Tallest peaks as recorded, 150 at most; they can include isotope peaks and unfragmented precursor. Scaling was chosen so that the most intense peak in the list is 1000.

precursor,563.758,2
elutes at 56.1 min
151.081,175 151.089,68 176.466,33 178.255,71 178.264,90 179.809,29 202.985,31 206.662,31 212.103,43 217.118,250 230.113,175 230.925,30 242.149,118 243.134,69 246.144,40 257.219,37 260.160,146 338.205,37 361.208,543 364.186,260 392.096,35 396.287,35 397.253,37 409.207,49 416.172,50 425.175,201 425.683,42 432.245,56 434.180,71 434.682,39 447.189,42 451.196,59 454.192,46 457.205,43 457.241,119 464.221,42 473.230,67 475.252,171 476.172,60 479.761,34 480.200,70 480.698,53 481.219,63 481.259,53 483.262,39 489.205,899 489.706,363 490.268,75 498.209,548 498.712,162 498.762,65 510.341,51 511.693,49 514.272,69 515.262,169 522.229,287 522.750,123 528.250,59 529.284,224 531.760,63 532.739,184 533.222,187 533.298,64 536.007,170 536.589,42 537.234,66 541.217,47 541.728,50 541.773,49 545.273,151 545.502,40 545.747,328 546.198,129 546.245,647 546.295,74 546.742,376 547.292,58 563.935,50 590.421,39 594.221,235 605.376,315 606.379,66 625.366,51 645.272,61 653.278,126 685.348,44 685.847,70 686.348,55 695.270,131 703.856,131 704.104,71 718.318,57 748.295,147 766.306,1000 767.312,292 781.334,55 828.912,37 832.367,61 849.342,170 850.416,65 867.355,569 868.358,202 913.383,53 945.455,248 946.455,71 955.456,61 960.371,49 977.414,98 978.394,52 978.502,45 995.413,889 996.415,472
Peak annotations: y2 +QL 260.160, y3 +T 361.208, y4 +A 432.245, y5 +T 533.298, b4 447.189, b5 +M[Oxidation] 594.221, b6 +T 695.270, b7 +A 766.306, b8 +T 867.355, b9 +Q 995.413, y2-18 242.149, y2-17 243.134, b7-18 748.295, b8-18 849.342, b9-17 978.394, parent-64^2+ 531.760, b7 isotope 767.312, b8 isotope 868.358, b9 isotope 996.415
Rank 1: FPDSM[Oxidation]TATQL
Confidence: very high
Also possible: none
Explained intensity: 33%
Source protein: RNA-binding protein 39 (RBM39, Q14498)
Taxon: Homo sapiens
Precursor neutral mass: 1125.501 Da
Order taken from the database: F1-S4

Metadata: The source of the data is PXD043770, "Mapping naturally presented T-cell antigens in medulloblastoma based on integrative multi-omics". The sample originates from Homo sapiens. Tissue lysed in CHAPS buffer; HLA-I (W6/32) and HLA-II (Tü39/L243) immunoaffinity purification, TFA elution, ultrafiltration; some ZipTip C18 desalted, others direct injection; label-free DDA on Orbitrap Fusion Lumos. These peptides were analyzed without prior protease digestion. Instrument and fragmentation method: Orbitrap Fusion Lumos, CID.